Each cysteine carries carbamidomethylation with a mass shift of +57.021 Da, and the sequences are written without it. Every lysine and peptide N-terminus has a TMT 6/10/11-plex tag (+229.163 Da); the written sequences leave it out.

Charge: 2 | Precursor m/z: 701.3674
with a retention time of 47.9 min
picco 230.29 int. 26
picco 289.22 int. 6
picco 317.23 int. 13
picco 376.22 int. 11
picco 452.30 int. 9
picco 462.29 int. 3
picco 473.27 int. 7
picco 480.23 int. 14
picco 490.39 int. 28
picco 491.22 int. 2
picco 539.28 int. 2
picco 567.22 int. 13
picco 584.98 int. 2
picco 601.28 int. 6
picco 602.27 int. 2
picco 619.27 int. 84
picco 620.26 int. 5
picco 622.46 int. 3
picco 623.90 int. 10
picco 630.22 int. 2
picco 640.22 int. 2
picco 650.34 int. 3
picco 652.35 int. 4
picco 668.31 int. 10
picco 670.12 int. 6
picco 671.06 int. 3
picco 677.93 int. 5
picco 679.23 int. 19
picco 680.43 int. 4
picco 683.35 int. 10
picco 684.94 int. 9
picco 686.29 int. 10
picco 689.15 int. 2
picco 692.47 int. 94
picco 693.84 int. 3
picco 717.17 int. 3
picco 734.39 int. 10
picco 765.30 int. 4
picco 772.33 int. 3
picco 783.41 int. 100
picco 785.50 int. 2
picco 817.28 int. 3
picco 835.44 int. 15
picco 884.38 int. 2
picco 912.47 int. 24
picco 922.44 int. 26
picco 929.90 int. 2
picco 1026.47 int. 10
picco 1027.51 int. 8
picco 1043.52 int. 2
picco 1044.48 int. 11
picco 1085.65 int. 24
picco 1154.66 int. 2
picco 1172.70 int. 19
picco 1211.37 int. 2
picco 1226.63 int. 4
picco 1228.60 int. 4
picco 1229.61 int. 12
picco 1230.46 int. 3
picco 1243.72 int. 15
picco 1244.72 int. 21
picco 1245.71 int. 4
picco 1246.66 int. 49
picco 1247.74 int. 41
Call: SYSTDENK
Estimated confidence: almost certain, 99%
Formula: C54[13C]8H98N12[15N]2O22; Theoretical neutral mass: 1400.7189 Da; Matched intensity: 61%; From protein: Nucleolin S homeolog (PAPYR_8034, A0ABQ8UBH7); Precursor neutral mass: 1400.720 Da
Fragment annotation: a1 at 289.22, b1 at 317.23, y1 at 376.22, a2 at 452.30, b2-H2O at 462.29, y2-NH3 at 473.27, b2 at 480.23, y2 at 490.39, y2 isotope at 491.22, a3 at 539.28, b3 at 567.22, y3-H2O at 601.28, y3 at 619.27, y3 isotope at 620.26, b4-H2O at 650.34, b4 at 668.31, precursor-H2O++ at 692.47, y4 at 734.39, b5-H2O at 765.30, b5 at 783.41, y5 at 835.44, a6 at 884.38, b6 at 912.47, y6 at 922.44, b7 at 1026.47, y7 at 1085.65

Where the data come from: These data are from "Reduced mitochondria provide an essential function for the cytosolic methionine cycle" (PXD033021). The sample was sourced from Paratrimastix pyriformis. Sample details: material: cells; tmt channels: differential centrifugation subcellular fractions (LOPIT). Digestion enzyme: trypsin. Tandem mass spectra were obtained on Orbitrap Fusion by means of CID fragmentation. Fragments were measured at unit resolution, so match them within 0.5 m/z.